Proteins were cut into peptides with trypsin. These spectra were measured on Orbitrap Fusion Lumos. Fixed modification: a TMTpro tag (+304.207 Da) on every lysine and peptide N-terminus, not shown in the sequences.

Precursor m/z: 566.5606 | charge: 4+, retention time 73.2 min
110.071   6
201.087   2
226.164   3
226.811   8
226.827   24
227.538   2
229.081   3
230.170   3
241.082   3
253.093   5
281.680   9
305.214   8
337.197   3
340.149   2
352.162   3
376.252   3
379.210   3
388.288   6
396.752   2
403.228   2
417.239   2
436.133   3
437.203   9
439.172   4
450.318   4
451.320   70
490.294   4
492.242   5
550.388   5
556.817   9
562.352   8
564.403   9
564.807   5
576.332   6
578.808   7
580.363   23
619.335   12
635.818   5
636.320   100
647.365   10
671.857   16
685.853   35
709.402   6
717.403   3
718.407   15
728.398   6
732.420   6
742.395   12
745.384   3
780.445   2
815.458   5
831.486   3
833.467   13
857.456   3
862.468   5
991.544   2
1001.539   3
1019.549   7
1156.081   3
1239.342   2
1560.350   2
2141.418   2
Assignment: ANELTWHDVLAEEK
Confidence: very strong, 99%
Modifications: only the fixed ones | Formula: C89[13C]14H161N21[15N]4O31 | Calculated monoisotopic mass: 2262.2141 Da | Precursor error: -0.4 ppm | Matched intensity: 64% | Cleavages seen: 13 of 13 | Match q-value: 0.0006
Fragment ions: immonium H 110.071 | int. AE 201.087 | y1^2+ 226.164 | int. HD 253.093 | y2-18^2+ 281.680 | cleaved tag 305.214 | int. HDV 352.162 | b1 376.252 | int. WHD 439.172 | y1 451.320 | b2 490.294 | y2-18 562.352 | b7^2+ 578.808 | y2 580.363 | b3 619.335 | b8^2+ 636.320 | b9^2+ 685.853 | y3 709.402 | b4 732.420 | b10^2+ 742.395 | y4 780.445 | b5-18 815.458 | b5 833.467 | b6-18 1001.539 | b6 1019.549
Looks chimeric with: GDVAALNVDALTENQK (4+), giving b3 576.332 | b4 647.365 | b5 718.407 | b6 831.486